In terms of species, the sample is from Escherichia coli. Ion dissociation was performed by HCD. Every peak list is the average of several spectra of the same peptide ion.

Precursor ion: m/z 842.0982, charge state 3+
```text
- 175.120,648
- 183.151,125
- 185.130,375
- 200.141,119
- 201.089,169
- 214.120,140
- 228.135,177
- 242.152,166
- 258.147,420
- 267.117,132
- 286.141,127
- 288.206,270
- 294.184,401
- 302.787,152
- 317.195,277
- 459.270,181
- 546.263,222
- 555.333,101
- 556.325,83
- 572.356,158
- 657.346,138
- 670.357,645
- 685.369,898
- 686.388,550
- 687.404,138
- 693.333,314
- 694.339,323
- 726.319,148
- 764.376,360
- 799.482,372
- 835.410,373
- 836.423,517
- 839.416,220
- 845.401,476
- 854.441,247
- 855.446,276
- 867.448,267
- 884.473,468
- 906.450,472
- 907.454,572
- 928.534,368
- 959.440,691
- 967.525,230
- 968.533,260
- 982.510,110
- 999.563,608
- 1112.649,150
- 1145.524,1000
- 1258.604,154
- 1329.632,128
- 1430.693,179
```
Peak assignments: {"175.12": "y1", "185.13": "b2", "288.21": "y2", "657.35": "b6", "685.37": "y6", "836.42": "prec-NH3³⁺", "845.40": "y7", "867.45": "b8-NH3", "884.47": "b8", "959.44": "y8", "1145.52": "y9", "1258.60": "y10", "1329.63": "y11", "1430.69": "y12"}
Proposed sequence: LAVNC(+57.02)VINPLTAIWNC(+57.02)PNGELR
Estimated confidence: high
Elemental formula: C110H178N32O32S2
Share of listed intensity explained: 39%
Source protein: 2-dehydropantoate 2-reductase (panE, P0A9J4)
Protein positions: 177-198
Taxon: Escherichia coli
Residues whose order the peaks leave open: L1-A2, V3-V6, I7-N8, P9-L10, P17-E20